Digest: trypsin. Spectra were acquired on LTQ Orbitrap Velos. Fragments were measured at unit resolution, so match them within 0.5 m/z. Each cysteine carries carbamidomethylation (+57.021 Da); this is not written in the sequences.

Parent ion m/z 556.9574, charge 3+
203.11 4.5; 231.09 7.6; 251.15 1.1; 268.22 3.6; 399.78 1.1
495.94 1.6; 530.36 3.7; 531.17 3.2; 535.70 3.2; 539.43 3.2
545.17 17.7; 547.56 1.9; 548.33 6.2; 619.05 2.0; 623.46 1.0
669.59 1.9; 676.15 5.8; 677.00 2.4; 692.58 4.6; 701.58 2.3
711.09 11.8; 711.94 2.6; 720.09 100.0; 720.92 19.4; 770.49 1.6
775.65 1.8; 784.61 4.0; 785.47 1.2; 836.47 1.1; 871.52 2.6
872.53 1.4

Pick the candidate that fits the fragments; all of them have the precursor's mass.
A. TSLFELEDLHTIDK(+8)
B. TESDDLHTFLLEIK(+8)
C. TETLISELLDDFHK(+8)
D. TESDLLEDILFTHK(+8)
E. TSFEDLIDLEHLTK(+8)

B - TESDDLHTFLLEIK(+8). Matches (b and y ions) = 1 for A, 12 for B, 4 for C, 5 for D and 2 for E.

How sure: 99%
Ion assignments: 203.11 = a2; 231.09 = b2; 268.22 = y2; 548.33 = b5; 619.05 = y10^2+; 623.46 = y5; 701.58 = b12^2+; 711.09 = y12-H2O^2+; 720.09 = y12^2+; 770.49 = y6; 784.61 = y13^2+; 871.52 = y7; 872.53 = y7 isotope